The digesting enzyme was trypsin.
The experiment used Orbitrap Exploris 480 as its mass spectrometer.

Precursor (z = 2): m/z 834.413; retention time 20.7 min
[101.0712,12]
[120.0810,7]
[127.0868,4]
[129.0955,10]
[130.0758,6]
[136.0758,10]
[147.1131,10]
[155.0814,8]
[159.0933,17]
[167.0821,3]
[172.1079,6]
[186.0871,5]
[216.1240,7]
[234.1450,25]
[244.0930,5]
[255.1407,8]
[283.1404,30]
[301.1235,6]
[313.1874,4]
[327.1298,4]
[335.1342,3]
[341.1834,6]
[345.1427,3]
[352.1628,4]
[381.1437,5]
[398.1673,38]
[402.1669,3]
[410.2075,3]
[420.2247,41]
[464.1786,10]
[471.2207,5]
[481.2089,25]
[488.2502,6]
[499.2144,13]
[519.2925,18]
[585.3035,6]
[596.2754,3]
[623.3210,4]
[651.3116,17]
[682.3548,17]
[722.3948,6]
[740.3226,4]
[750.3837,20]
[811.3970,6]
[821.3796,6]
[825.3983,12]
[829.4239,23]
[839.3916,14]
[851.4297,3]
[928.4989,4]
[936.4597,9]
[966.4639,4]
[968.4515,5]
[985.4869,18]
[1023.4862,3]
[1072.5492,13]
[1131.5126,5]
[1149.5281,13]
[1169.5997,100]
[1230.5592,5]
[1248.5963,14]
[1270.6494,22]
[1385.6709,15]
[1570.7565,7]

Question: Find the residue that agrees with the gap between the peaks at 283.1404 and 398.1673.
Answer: The residue mass of aspartate (D) is 115.0269, which matches the gap of 115.0269.

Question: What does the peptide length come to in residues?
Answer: Peptide length = 15 residues.

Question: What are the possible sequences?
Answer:
1) PGQDTPSGVFYVWSK, secure

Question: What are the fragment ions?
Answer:
  147.1131 y1
  234.1450 y2
  420.2247 y3
  519.2925 y4
  682.3548 y5
  829.4239 y6
  928.4989 y7
  1072.5492 y9
  1169.5997 y10
  585.3035 y10(2+)
  1270.6494 y11
  1385.6709 y12
  1570.7565 y14
  155.0814 b2
  283.1404 b3
  398.1673 b4
  499.2144 b5
  740.3226 b8
  839.3916 b9
  1149.5281 b11
  1248.5963 b12
  381.1437 b4-NH3
  481.2089 b5-H2O
  821.3796 b9-H2O
  968.4515 b10-H2O
  1131.5126 b11-H2O
  127.0868 a2
  471.2207 a5
  811.3970 a9
  825.3983 prec-H2O(2+)
  186.0871 internal GQ
  244.0930 internal QD
  327.1298 internal QDT-H2O
  341.1834 internal PSGV
  345.1427 internal QDT
  410.2075 internal VFY
  488.2502 internal PSGVF
  651.3116 internal PSGVFY
  101.0712 immonium Q
  120.0810 immonium F
  136.0758 immonium Y
  159.0933 immonium W

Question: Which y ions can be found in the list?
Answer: y1, y2, y3, y4, y5, y6, y7, y9, y10, y11, y12 and y14.

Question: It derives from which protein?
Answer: L,D-TPase catalytic domain-containing protein (B5QT79), residues 363 to 377.

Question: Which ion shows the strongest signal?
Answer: m/z: 1169.5997 | Ion: y10 | Description: the last 10 residues (PSGVFYVWSK), charge 1+